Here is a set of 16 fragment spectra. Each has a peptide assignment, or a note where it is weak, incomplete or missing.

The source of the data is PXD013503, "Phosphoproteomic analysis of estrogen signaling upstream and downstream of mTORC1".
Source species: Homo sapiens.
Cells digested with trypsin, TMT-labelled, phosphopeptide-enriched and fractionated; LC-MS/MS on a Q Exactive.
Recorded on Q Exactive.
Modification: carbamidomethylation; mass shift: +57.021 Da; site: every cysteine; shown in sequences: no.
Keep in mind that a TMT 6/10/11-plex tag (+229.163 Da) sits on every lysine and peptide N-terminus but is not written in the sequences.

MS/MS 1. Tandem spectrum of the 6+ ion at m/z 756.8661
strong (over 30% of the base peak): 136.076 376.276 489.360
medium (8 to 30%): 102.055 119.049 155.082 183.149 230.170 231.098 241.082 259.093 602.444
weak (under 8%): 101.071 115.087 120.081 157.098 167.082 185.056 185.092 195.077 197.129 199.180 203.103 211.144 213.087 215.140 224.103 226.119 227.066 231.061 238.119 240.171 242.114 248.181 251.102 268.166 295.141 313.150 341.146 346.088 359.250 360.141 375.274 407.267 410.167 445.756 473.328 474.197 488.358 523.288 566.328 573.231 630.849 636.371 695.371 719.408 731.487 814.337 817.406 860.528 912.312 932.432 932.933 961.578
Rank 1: unidentified

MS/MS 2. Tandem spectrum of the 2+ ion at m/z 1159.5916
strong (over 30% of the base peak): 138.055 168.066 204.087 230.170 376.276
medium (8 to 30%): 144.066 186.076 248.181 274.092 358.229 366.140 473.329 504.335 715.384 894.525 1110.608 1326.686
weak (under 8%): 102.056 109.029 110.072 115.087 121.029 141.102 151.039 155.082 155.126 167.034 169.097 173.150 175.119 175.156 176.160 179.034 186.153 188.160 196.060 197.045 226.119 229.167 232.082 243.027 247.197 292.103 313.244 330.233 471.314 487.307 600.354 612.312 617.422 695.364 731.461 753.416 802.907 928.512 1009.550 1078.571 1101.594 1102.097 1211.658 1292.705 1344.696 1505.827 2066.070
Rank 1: QLEDGRTLS(+79.97)DYNIQK [high, 85%]; QLEDGRT(+79.97)LSDYNIQK [very low, 15%]
Calculated mass: 2317.1721 Da
Cleavages seen: 11 of 14
Order taken from the database: G5-R6, T7-S9
Peak annotations (top candidate): 102.056 is E immonium, 230.170 is tag ion, 330.233 is a1, 358.229 is b1, 376.276 is y1, 471.314 is b2, 487.307 is y2-NH3, 504.335 is y2, 600.354 is b3, 617.422 is y3, 715.384 is b4, 731.461 is y4, 753.416 is y11-H3PO4^2, 894.525 is y5, 928.512 is b6, 1009.550 is y6, 1078.571 is y7-H3PO4, 1110.608 is parent-H3PO4^2, 1211.658 is b9-H3PO4, 1292.705 is y9-H3PO4, 1326.686 is b10-H3PO4, 1505.827 is y11-H3PO4

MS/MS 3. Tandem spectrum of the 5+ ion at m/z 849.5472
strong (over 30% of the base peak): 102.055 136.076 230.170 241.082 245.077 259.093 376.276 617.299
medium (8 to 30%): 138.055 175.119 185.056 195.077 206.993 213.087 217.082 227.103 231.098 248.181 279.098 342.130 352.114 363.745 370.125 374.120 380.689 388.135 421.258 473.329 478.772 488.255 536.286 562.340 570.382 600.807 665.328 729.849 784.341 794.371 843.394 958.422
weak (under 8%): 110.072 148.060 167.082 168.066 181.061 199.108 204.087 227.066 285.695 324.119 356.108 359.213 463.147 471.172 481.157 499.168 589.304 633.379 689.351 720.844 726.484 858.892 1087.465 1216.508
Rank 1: EEEPEDEEEEEEEEEYDEEEEEEDDDRPPK with an M+1 precursor [very high, 99%]
Calculated mass: 4241.6981 Da
Cleavages seen: 19 of 29
Order taken from the database: P4-E5, E9-E18
Peak annotations: 102.055 is E immonium, 136.076 is Y immonium, 230.170 is tag ion, 285.695 is y3^2, 324.119 is internal PED-H2O, 342.130 is internal PED, 356.108 is internal EDE-H2O, 359.213 is b1, 363.745 is y4^2, 370.125 is internal EEE-H2O, 374.120 is internal EDE, 376.276 is y1, 388.135 is internal EEE, 421.258 is y5^2, 471.172 is internal EPED, 473.329 is y2, 478.772 is y6^2, 488.255 is b2, 536.286 is y7^2, 570.382 is y3, 589.304 is a3, 600.807 is y8^2, 617.299 is b3, 665.328 is y9^2, 720.844 is y10-H2O^2, 726.484 is y4, 729.849 is y10^2, 794.371 is y11^2, 843.394 is b5, 858.892 is y12^2, 958.422 is b6, 1087.465 is b7, 1216.508 is b8

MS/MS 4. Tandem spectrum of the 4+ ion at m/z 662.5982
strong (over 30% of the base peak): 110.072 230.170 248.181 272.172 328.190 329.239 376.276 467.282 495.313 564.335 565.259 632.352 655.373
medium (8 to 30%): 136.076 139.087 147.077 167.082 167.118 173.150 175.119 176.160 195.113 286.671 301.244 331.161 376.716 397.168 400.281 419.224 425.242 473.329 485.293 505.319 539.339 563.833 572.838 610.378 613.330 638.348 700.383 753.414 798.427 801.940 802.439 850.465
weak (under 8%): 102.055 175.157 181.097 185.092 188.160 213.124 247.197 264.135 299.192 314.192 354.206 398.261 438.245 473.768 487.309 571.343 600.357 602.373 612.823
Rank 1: REGT(+79.97)PPPPPPSRDLTEAYK with an M+1 precursor [very high, 99%]
Calculated mass: 2645.3620 Da
Cleavages seen: 7 of 18
Order taken from the database: R1-G3, T4-P6, P9-E16
Peak annotations: 102.055 is E immonium, 136.076 is Y immonium, 230.170 is tag ion, 286.671 is b3^2, 328.190 is b4-H3PO4^2, 376.276 is y1, 376.716 is b5-H3PO4^2, 425.242 is b6-H3PO4^2, 438.245 is internal PPSR, 473.768 is b7-H3PO4^2, 539.339 is y2, 610.378 is y3, 632.352 is internal PPPPSR, 655.373 is b4-H3PO4, 753.414 is y11^2, 798.427 is b13-H3PO4^2, 801.940 is y12^2, 802.439 is y12^2 iso1, 850.465 is y13^2

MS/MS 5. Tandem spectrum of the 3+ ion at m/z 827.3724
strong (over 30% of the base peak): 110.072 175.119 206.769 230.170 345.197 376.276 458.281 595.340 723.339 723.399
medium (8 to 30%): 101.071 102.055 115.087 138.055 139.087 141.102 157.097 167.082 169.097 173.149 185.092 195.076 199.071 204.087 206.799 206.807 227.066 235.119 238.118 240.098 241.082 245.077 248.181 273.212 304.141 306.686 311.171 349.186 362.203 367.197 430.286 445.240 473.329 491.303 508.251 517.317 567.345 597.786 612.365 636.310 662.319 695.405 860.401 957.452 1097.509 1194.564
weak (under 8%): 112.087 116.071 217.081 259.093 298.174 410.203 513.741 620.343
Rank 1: no reliable match

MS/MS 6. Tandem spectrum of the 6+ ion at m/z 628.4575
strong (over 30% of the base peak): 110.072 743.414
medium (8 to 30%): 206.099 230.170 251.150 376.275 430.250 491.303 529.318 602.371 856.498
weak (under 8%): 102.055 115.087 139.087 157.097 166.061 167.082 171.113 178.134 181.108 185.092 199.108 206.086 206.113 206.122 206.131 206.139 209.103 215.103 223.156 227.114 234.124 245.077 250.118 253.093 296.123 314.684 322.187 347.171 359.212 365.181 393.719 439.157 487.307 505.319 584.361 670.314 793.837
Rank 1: unidentified

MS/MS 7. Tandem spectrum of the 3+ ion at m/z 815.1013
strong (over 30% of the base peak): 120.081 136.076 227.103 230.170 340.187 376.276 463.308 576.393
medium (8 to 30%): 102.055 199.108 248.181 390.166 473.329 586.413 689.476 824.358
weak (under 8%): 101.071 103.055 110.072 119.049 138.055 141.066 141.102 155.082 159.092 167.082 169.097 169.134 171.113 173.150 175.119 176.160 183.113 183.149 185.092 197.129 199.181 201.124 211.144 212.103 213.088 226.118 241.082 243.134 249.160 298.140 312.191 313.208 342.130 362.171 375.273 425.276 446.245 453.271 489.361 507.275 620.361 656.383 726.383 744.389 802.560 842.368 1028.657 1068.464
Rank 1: TLCGT(+79.97)PEYLAPEIILSK [moderate, 80%]; T(+79.97)LCGTPEYLAPEIILSK [very low, 15%]
Peak annotations (top candidate): 102.055 is E immonium, 136.076 is Y immonium, 230.170 is tag ion, 298.140 is internal APE, 340.187 is internal PEI, 376.276 is y1, 390.166 is internal PEY, 453.271 is internal PEII, 463.308 is y2, 576.393 is y3, 689.476 is y4, 744.389 is b5-H3PO4, 802.560 is y5, 824.358 is b5-H2O, 842.368 is b5, 1028.657 is y7, 1068.464 is b7

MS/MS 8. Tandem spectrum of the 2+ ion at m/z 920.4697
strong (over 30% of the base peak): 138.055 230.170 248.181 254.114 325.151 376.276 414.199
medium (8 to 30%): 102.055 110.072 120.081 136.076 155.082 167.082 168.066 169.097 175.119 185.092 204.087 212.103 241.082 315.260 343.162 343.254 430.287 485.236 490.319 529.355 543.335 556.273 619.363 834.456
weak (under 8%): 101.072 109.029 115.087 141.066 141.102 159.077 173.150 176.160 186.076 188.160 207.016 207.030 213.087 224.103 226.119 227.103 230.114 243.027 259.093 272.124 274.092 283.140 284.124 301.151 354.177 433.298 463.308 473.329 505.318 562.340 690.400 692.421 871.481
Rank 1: ISVYYNEAT(+79.97)GGK [low, 60%]; ISVYY(+79.97)NEATGGK [very low, 35%]
Peak annotations (top candidate): 102.055 is E immonium, 136.076 is Y immonium, 230.170 is tag ion, 315.260 is a1, 343.254 is b1, 376.276 is y1, 430.287 is b2, 433.298 is y2, 490.319 is y3, 529.355 is b3, 692.421 is b4, 871.481 is parent-H3PO4^2

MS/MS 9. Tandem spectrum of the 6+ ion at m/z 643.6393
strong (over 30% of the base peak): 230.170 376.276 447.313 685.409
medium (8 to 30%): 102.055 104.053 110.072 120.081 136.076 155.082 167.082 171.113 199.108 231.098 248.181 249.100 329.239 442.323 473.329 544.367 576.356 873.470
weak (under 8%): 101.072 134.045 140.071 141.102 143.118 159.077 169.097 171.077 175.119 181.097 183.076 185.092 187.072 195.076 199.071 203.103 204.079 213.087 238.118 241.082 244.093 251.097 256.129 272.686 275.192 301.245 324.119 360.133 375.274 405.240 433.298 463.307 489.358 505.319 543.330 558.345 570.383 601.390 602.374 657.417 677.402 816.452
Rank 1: none found

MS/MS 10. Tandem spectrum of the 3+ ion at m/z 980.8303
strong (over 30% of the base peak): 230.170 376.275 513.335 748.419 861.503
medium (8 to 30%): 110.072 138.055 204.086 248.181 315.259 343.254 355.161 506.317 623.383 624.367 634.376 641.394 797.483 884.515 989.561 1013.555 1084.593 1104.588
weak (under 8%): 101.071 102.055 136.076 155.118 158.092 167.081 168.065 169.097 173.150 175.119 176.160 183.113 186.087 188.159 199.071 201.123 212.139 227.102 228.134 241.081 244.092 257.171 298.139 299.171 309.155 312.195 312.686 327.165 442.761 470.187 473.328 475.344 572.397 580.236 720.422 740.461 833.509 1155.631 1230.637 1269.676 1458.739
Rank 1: IYQNIQDGS(+79.97)LDLNAAESGVQHK with an M+2 precursor [very high, 99%]
Calculated mass: 2937.4639 Da
Cleavages seen: 17 of 21
Order taken from the database: G8-L12
Peak annotations: 101.071 is Q immonium, 102.055 is E immonium, 110.072 is H immonium, 136.076 is Y immonium, 158.092 is internal NA-CO, 186.087 is internal NA, 228.134 is internal NI, 230.170 is tag ion, 244.092 is internal QD, 257.171 is y2^2, 299.171 is internal LNA, 312.686 is y3-NH3^2, 315.259 is a1, 343.254 is b1, 376.275 is y1, 442.761 is y6^2, 506.317 is b2, 513.335 is y2, 623.383 is y3-H2O, 624.367 is y3-NH3, 634.376 is b3, 641.394 is y3, 720.422 is a4, 740.461 is y4, 748.419 is b4, 797.483 is y5, 833.509 is a5, 861.503 is b5, 884.515 is y6, 989.561 is b6, 1013.555 is y7, 1084.593 is y8, 1104.588 is b7, 1155.631 is y9, 1230.637 is b9-H3PO4, 1269.676 is y10, 1458.739 is b11-H3PO4

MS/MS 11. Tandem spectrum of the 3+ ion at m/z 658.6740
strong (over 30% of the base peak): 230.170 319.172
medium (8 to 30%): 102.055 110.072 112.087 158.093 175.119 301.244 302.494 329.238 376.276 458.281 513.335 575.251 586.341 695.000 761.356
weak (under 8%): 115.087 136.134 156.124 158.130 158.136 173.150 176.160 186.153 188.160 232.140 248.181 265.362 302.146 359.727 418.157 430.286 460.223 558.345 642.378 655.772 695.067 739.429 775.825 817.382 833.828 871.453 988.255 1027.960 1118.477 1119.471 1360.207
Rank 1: VEQATKPS(+79.97)FESGR [very high, 98%]
Calculated mass: 1973.0025 Da
Cleavages seen: 7 of 12
Order taken from the database: A4-K6, P7-E10
Peak annotations: 102.055 is E immonium, 112.087 is R-NH3 immonium, 158.093 is y1-NH3, 175.119 is y1, 230.170 is tag ion, 232.140 is y2, 301.244 is a1, 302.146 is y3-NH3, 319.172 is y3, 329.238 is b1, 430.286 is a2, 458.281 is b2, 558.345 is b6^2, 586.341 is b3, 761.356 is y7-H3PO4

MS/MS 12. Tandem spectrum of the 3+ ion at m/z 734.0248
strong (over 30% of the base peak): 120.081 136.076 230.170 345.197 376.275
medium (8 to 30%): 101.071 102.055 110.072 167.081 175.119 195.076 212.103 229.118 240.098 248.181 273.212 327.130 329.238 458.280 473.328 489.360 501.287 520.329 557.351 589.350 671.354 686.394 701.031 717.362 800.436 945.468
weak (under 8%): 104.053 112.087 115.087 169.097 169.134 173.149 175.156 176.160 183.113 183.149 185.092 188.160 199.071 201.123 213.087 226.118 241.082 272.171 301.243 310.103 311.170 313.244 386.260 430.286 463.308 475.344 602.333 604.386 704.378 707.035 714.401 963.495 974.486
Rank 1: none found

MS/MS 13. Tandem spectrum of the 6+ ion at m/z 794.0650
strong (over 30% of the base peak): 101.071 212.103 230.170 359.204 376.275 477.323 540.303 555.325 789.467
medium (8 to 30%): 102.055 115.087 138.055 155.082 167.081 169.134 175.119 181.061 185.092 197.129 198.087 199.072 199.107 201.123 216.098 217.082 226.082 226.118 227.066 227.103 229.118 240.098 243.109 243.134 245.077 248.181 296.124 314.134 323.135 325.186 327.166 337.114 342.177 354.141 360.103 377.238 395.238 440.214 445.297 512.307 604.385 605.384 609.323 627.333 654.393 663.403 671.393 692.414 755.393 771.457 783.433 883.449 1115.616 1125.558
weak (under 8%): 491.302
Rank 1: not identified

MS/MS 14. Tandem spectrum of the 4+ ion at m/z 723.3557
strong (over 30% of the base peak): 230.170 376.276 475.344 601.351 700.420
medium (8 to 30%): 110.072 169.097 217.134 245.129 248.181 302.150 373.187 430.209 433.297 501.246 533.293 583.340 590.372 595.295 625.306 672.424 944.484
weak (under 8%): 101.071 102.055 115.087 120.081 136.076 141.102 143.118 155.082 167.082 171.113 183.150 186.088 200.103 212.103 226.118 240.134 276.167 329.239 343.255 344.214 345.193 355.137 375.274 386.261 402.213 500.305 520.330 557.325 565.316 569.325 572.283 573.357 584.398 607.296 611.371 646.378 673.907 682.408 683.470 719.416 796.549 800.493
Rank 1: unknown

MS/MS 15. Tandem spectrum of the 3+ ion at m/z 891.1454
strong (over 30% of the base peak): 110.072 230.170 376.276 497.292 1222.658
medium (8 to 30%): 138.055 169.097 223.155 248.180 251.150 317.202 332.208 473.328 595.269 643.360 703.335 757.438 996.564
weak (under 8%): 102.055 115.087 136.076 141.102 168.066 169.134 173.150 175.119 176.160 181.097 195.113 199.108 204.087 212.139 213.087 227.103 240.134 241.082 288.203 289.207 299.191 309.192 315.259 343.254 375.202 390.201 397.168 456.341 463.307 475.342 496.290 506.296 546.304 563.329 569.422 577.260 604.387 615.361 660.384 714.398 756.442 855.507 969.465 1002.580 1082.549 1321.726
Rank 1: unidentified

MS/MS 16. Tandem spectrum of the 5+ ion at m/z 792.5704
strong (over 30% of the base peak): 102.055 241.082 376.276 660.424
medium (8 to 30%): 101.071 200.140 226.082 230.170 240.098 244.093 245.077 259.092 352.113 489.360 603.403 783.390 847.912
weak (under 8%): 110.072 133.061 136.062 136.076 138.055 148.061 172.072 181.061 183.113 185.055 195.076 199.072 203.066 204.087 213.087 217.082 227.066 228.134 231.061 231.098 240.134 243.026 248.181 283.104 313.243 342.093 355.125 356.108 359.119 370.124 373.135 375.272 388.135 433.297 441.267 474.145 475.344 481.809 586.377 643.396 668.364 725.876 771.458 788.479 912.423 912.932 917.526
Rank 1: unassigned